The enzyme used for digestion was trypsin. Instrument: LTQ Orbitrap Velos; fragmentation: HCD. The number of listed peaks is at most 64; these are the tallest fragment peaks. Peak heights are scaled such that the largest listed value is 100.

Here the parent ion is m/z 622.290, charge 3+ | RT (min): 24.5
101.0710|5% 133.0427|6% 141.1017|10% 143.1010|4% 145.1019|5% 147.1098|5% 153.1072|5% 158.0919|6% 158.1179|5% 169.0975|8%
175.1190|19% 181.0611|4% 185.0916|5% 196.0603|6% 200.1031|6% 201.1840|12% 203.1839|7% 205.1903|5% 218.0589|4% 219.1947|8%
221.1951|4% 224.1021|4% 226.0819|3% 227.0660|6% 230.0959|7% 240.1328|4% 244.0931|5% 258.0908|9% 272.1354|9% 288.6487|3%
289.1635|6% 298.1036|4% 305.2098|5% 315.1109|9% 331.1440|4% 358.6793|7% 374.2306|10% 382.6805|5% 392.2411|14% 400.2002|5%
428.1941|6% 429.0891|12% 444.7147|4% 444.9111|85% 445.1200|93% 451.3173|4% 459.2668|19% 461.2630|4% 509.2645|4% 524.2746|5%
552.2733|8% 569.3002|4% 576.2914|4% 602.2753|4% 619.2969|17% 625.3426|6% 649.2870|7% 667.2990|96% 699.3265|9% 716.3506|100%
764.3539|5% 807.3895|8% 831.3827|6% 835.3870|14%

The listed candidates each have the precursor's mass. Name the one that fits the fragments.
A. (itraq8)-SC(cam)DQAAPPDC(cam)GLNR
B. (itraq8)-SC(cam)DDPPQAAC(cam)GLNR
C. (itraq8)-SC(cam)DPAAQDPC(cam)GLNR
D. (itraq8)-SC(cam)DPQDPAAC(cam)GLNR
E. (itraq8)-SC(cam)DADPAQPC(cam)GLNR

Which one? C, (itraq8)-SC(cam)DPAAQDPC(cam)GLNR. Match counts for b and y ions: 8 for A, 7 for B, 12 for C, 8 for D and 9 for E.

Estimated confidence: high
Peak labels: 101.07: Q immonium, 133.04: C(cam) immonium, 141.10: int PA-CO, 158.09: y1-NH3, 169.10: int PA, 175.12: y1, 200.10: int AQ, 218.06: int C(cam)G, 230.10: int PC(cam)-CO, 240.13: int PAA, 244.09: int QD, 258.09: int PC(cam), 272.14: y2-NH3, 289.16: y2, 305.21: intact tag, 315.11: int PC(cam)G, 331.14: int C(cam)GL, 358.68: y6++, 392.24: b1, 428.19: int PC(cam)GL, 459.27: y4, 524.27: a2, 552.27: b2, 602.28: y5-NH3, 619.30: y5, 649.29: b3-H2O, 667.30: b3, 699.33: y6-NH3, 716.35: y6, 764.35: b4, 807.39: a5, 831.38: y7, 835.39: b5